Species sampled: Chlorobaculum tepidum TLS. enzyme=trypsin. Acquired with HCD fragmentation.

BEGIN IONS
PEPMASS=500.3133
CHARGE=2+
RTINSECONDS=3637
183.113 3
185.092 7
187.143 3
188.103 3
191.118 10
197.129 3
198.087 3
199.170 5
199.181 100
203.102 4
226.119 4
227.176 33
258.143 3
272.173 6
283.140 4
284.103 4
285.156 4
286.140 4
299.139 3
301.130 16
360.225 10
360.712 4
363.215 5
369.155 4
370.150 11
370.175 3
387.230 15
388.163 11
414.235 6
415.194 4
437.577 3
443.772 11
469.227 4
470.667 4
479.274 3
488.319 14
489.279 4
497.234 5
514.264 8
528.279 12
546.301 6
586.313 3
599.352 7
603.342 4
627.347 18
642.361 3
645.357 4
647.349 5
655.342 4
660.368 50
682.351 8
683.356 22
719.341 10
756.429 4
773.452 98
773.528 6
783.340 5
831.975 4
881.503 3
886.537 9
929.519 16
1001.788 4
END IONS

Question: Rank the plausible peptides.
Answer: IILGDKNVK - very strong, 99%

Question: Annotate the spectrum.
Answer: 199.181 -> a2, 227.176 -> b2, 286.140 -> internal LGD, 360.225 -> y3, 387.230 -> y7^2, 414.235 -> internal LGDK, 415.194 -> internal GDKN, 443.772 -> y8^2, 488.319 -> y4, 603.342 -> y5, 642.361 -> y6-18, 660.368 -> y6, 756.429 -> y7-17, 773.452 -> y7, 886.537 -> y8

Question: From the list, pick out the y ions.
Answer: y3, y4, y5, y6, y7 and y8.

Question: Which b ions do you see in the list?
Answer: b2.